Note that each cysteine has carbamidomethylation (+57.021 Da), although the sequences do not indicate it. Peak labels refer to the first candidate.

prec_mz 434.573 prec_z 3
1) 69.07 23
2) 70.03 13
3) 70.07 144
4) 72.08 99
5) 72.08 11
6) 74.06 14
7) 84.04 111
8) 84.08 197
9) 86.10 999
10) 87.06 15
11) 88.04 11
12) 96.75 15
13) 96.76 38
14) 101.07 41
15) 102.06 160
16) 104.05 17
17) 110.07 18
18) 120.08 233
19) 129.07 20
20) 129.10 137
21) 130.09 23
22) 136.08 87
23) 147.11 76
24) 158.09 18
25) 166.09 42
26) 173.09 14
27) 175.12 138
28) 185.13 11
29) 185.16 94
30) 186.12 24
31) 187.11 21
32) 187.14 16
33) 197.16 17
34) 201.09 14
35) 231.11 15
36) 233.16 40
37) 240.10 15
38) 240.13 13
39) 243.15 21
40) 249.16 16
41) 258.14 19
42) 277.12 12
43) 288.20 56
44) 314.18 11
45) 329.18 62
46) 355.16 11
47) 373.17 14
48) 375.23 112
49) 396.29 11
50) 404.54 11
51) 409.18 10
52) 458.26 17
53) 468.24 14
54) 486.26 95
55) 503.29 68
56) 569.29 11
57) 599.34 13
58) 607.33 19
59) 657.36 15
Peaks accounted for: {"immonium E-H2O": 84.04, "immonium K-NH3": 84.08, "immonium L/I": 86.10, "immonium D": 88.04, "immonium Q": 101.07, "immonium E": 102.06, "y1-NH3+": 158.09, "internal AE-CO": 173.09, "y1+": 175.12, "internal IA": 185.13, "internal AE": 201.09, "b2-H2O+": 240.13, "y4-H2O++": 243.15, "b2+": 258.14, "y2+": 288.20, "internal QSL": 329.18, "b3-H2O+": 355.16, "b3+": 373.17, "y3+": 375.23, "b4-H2O+": 468.24, "b4+": 486.26, "y4+": 503.29, "b5+": 599.34}
Top candidate: KEDLIAEQSLR [0.99]
Mods: none
Chemical formula: C55H96N16O20
Theoretical neutral mass: 1300.6987 Da
Backbone bonds with an ion: 8 of 10
Precursor neutral mass: 1300.697 Da
Order taken from the database: K1-E2, A6-E7

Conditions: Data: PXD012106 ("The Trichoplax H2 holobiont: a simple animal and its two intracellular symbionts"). This one is from Trichoplax sp. H2. Sample details: material: whole animals. The sample was digested using trypsin. Fragmentation was carried out by HCD, with Q Exactive as the instrument.